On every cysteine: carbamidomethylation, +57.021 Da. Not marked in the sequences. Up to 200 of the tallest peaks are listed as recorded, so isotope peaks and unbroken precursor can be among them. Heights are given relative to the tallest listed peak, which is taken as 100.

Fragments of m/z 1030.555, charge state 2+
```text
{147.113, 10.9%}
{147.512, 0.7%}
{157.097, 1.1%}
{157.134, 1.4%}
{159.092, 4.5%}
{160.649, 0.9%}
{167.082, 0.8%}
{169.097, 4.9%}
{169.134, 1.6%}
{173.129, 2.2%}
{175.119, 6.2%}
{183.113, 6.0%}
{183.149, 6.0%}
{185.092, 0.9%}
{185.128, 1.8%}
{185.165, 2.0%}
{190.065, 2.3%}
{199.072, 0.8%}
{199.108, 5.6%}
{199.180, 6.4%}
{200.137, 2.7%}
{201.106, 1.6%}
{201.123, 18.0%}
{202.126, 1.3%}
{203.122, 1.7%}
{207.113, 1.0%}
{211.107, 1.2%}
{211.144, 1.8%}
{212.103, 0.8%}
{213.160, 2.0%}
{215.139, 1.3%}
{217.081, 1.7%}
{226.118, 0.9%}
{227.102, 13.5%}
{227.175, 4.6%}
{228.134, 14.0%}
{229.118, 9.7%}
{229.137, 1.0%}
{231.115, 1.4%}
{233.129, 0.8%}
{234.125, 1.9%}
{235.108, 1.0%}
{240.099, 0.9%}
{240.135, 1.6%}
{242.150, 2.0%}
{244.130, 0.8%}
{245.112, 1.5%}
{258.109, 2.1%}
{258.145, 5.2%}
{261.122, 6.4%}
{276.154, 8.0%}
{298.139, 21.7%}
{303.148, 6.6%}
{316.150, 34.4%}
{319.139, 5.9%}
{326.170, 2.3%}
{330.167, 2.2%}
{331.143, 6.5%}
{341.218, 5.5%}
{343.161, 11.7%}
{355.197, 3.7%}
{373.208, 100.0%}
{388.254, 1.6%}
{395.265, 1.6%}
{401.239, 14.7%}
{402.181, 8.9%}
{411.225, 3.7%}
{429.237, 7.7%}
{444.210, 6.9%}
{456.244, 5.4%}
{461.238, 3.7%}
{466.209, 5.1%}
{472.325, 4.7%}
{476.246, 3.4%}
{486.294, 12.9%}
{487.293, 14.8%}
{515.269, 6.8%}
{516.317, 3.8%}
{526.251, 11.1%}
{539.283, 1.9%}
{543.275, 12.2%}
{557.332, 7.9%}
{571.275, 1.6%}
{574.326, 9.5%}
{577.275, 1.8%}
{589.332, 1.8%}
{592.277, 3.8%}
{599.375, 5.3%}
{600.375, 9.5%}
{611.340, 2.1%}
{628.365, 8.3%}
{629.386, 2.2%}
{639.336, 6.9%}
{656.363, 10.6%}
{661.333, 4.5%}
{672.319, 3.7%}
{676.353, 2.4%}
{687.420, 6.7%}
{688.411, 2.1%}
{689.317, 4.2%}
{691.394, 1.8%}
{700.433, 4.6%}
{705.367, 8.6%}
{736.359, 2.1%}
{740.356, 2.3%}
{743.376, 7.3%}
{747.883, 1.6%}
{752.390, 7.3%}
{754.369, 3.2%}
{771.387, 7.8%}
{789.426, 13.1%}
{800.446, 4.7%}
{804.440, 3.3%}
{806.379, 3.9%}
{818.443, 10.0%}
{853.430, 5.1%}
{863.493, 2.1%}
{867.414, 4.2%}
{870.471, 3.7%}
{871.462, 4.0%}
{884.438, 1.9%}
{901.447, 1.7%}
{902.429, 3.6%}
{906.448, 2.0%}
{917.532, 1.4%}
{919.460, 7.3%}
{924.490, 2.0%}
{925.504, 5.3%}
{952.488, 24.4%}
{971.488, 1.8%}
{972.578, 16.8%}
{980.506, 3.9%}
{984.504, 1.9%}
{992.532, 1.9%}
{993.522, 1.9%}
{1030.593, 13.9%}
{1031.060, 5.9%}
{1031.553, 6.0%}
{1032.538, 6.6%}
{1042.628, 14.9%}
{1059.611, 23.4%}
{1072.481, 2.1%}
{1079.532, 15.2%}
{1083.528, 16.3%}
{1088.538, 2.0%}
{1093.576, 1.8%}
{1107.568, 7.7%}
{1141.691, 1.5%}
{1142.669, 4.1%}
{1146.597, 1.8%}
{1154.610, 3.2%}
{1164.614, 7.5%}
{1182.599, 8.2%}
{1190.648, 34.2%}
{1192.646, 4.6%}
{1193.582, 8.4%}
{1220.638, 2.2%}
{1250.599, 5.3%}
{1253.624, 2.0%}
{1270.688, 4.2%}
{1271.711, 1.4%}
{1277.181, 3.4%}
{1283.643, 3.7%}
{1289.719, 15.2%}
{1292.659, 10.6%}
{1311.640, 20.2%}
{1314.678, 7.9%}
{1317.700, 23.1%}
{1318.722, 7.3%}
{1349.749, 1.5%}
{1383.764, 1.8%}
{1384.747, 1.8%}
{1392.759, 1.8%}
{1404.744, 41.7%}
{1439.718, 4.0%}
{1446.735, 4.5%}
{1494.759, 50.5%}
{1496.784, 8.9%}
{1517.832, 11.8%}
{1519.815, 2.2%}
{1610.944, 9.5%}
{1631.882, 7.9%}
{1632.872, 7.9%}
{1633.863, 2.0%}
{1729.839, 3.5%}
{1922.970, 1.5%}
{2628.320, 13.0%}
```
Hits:
1. VTDINLDVMSPYILIPEK (confidence 99%)
Modifications: none | Calculated monoisotopic mass: 2059.0911 Da | Backbone bonds with an ion: 14 of 17 | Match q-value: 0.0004 | Measured neutral mass: 2059.095 Da | Order taken from the database: V1-T2, P11-I13
Fragment annotation: 147.113 y1, 157.097 int SP-CO, 167.082 int SP-H2O, 173.129 a2, 183.113 b2-H2O, 183.149 int IP-CO, 185.092 int SP, 199.072 int TD-H2O, 199.108 int PE-CO, 199.180 int IL-CO, 201.123 b2, 202.126 b2 isotope, 203.122 int VM-CO, 211.144 int IP, 217.081 int TD, 227.102 int PE, 227.175 int IL, 228.134 int IN, 229.118 int DI, 229.137 int IN isotope, 231.115 int VM, 233.129 int PY-CO, 258.145 y2-H2O, 261.122 int PY, 276.154 y2, 298.139 b3-H2O, 316.150 b3, 330.167 int TDI, 341.218 int INL, 343.161 int DIN, 355.197 y3-H2O, 373.208 y3, 401.239 a4, 411.225 b4-H2O, 429.237 b4, 444.210 int TDIN, 456.244 int DINL, 461.238 int SPYI, 486.294 y4, 487.293 int PYIL, 526.251 b5-NH3, 543.275 b5, 599.375 y5, 600.375 int PYILI, 628.365 a6, 639.336 b6-NH3, 656.363 b6, 754.369 b7-NH3, 771.387 b7, 853.430 b8-NH3, 972.578 y8, 1059.611 y9, 1088.538 b10, 1190.648 y10, 1271.711 y11-H2O, 1289.719 y11, 1404.744 y12, 1517.832 y13, 1631.882 y14, 1632.872 y14 isotope, 1633.863 y14 2nd isotope

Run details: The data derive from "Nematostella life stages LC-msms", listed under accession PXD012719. Source species: Nematostella vectensis. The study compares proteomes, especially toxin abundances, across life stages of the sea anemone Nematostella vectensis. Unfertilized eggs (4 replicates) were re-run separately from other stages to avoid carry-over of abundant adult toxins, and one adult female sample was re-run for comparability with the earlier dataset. Digestion was done with trypsin. Instrument used: Q Exactive. The peak lists were processed by MaxQuant, which moves fragments of known charge to their 1+ m/z.